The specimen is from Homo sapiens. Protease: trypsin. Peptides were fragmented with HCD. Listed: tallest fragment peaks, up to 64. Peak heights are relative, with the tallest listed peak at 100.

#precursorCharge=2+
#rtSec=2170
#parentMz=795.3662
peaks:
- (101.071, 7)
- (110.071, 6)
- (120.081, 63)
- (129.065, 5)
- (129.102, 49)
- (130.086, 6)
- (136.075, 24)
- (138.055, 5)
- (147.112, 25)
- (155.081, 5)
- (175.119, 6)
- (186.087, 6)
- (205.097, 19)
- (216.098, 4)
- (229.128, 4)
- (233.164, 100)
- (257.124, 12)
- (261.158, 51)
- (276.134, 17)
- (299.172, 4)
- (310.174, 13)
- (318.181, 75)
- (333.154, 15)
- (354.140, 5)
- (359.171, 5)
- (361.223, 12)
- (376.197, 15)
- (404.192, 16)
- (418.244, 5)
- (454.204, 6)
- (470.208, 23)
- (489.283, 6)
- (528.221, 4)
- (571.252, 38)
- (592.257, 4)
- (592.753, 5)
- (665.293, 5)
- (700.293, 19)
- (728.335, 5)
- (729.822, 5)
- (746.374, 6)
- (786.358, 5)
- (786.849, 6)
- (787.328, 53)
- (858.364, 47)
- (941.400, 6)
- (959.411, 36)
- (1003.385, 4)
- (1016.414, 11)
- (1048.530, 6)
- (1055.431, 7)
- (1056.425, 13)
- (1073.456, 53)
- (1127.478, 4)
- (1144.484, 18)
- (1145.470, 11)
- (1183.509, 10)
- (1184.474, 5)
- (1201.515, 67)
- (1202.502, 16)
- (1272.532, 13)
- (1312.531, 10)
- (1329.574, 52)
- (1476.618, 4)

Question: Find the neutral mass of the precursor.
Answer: In daltons, 1588.718, from (m/z − 1.00728) × 2.

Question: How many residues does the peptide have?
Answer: Length: 15 residues.

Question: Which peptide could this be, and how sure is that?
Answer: IFGAGANTASETC[Carbamidomethyl]YK (prob. 99%)

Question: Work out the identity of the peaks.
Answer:
int. GA-28 101.071
immonium F 120.081
int. GA 129.065
y1-18 129.102
y1-17 130.086
immonium Y 136.075
y1 147.112
int. AN 186.087
int. FG 205.097
int. NT 216.098
a2 233.164
int. GAGA 257.124
b2 261.158
int. FGA 276.134
y2 310.174
b3 318.181
int. FGAG 333.154
y3 470.208
y9-18^2+ 528.221
y4 571.252
y11-18^2+ 592.257
y11-17^2+ 592.753
y13^2+ 665.293
y5 700.293
y14-18^2+ 729.822
p-18^2+ 786.358
p-17^2+ 786.849
y6 787.328
y7 858.364
y8-18 941.400
y8 959.411
y9-18 1055.431
y9-17 1056.425
y9 1073.456
y10-17 1127.478
y10 1144.484
y11-18 1183.509
y11-17 1184.474
y11 1201.515
y12 1272.532
y13-17 1312.531
y13 1329.574
y14 1476.618

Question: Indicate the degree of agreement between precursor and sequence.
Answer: Expected m/z 795.3669; deviation -0.8 ppm.

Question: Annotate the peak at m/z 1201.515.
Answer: The signal at m/z 1201.515 is annotated y11: the last 11 residues (GANTASETCYK), charge 1+.

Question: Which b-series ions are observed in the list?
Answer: b2 and b3.

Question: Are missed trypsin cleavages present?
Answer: It has none.